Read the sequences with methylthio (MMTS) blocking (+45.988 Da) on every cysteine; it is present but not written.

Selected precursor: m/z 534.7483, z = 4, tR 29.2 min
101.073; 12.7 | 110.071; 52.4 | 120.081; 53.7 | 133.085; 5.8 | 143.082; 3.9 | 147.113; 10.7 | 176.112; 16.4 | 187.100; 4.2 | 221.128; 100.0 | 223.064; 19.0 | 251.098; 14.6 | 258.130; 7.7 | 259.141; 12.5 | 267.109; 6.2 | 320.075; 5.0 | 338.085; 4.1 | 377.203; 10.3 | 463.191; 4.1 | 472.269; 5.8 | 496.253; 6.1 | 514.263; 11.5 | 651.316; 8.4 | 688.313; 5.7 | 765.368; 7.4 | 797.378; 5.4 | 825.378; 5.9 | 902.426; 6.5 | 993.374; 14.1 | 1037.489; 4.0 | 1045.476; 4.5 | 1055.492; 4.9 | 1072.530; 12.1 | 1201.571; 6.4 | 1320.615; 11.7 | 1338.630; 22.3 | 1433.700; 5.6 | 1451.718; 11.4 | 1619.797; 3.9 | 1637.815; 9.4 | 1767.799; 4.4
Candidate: TFTCSVLHEGLHNHHTEK
Probability correct: 99%
Alternatives: none close
Modified residues: only the fixed ones
Monoisotopic mass: 2134.9677 Da
Mass error: -1.7 ppm
Bond coverage: 11 of 17
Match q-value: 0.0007
Neutral mass: 2134.964 Da
Termini: one end was not made by the enzyme
Order not fixed by the main ion series: T1-C4, S5-V6, G10-L11, T16-E17
Labelled peaks:
147.113,y1
377.203,y3
514.263,y4
651.316,y5
765.368,y6
902.426,y7
1072.530,y9
1201.571,y10
1338.630,y11
1451.718,y12
1637.815,y14
496.253,y4-H2O
1320.615,y11-H2O
1433.700,y12-H2O
1619.797,y14-H2O
221.128,a2
267.109,internal HE
320.075,internal TCS-H2O
338.085,internal TCS
110.071,H immonium
120.081,F immonium

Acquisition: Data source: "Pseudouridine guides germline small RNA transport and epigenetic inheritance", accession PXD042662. Species sampled: Arabidopsis thaliana. Experimental condition: extract: anti-GFP immunoprecipitation. The protease used was trypsin. The measurements were made on Orbitrap Exploris 480.